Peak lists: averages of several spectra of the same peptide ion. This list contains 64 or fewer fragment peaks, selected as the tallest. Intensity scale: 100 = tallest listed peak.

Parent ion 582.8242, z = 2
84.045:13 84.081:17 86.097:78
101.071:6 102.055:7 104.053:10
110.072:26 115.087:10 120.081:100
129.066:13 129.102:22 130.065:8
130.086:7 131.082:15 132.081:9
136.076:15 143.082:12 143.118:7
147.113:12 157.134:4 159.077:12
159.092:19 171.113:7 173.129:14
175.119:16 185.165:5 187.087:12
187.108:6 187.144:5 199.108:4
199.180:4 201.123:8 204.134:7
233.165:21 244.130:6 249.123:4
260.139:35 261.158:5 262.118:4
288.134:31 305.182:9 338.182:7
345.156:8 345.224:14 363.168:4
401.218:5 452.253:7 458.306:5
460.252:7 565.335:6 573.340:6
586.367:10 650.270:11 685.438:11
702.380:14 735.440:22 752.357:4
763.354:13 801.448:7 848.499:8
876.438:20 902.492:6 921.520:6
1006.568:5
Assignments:
147.11,y1
204.13,y2
305.18,y3
452.25,y4
565.34,y5
735.44,y7
921.52,y8
143.08,b2
244.13,b3
129.10,y1-H2O
130.09,y1-NH3
187.11,y2-NH3
115.09,a2
345.16,internal-TWG
84.08,immonium K-NH3
86.10,immonium L/I
120.08,immonium F
159.09,immonium W
Likeliest peptide: AATWGLLFTGK (prob. 99%)
Elemental formula: C56H85N13O14 | Theoretical neutral mass: 1163.6339 Da | Share of listed intensity explained: 43% | Protein: Bifunctional protein PutA (putA, P09546) | Position in protein: 208-218 | Taxon: Escherichia coli | Order not shown by the fragments: G5-L6

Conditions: The sample was taken from Escherichia coli. Method used for fragmentation: HCD.